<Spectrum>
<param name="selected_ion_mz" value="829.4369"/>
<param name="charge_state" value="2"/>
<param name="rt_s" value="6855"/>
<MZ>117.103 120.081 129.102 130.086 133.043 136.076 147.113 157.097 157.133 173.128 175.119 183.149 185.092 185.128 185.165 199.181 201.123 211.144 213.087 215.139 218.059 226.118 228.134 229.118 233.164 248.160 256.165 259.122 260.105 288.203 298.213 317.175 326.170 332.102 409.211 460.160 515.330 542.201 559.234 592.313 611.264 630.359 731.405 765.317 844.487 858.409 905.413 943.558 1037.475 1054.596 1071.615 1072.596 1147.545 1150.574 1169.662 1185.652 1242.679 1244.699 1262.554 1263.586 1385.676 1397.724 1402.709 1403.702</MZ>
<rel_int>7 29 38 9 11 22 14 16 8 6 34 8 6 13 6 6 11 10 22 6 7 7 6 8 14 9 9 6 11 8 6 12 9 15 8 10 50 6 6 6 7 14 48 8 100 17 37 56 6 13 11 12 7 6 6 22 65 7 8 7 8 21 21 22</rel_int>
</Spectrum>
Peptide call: GVVC(cam)GNQVLTDNLLR, probability 0.99
Modified residues: carbamidomethylation on C4; Elemental formula: C69H120N22O23S; Calculated monoisotopic mass: 1656.8617 Da; Bonds covered: 12 of 14; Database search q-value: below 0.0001; From protein: Dolichyl-diphosphooligosaccharide--protein glycosyltransferase 48 kDa subunit (G4V7R9); Location: 257-271; Protein's organism: Schistosoma mansoni; Observed mass: 1656.859 Da
Fragment matches: y7 = 844.487 | y11 = 1242.679 | y8 = 943.558 | y4 = 515.330 | y6 = 731.405 | a2 = 129.102 | y1 = 175.119 | y12 iso1 = 1403.702 | y10 = 1185.652 | y12 = 1402.709 | b2 = 157.097 | internal C(cam)GN = 332.102 | y5 = 630.359 | y9-17 = 1054.596 | immonium C(cam) = 133.043 | internal VC(cam) = 260.105 | y9 = 1071.615 | internal C(cam)GNQ = 460.160 | b3 = 256.165 | y2 = 288.203 | y12-17 = 1385.676 | internal C(cam)G = 218.059 | internal QV = 228.134 | internal LT = 215.139

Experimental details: The specimen is from Schistosoma mansoni. The sample: material: male posterior third (back end); time: adult, 45 days after mouse infection; sex: male. The protease used was trypsin.